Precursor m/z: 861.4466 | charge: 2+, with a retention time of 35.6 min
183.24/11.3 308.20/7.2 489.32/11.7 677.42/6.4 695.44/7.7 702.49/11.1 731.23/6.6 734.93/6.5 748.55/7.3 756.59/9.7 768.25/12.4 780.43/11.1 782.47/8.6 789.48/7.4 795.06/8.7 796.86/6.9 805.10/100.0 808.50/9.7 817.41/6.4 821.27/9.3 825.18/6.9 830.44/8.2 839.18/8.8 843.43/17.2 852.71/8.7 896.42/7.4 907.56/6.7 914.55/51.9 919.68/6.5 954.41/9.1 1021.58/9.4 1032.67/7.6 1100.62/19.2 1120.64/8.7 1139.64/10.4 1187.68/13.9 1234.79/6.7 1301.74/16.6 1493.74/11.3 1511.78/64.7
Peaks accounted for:
805.10  y14++
1511.78  y13+
914.55  y8+
1100.62  y9+
1301.74  y11+
1187.68  y10+
489.32  y4+
1493.74  y13-H2O+
183.24  a2+
702.49  y6+
780.43  a7+
756.59  y13++
808.50  b7+
852.71  parent-H2O++
896.42  y8-H2O+
308.20  b3+
817.41  y7+
Peptide call: LPPLNSWPDNVNLDK
Certainty: firm
Other possibilities: none found
Modified residues: none | Calculated monoisotopic mass: 1720.8784 Da | Mass error: +0.1 ppm | Observed mass: 1720.879 Da

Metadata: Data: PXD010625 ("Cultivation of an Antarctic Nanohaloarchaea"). Enzyme used for proteolysis: trypsin. The instrument was Orbitrap Fusion Lumos. Fragment masses are of low resolution, good to about 0.5 m/z.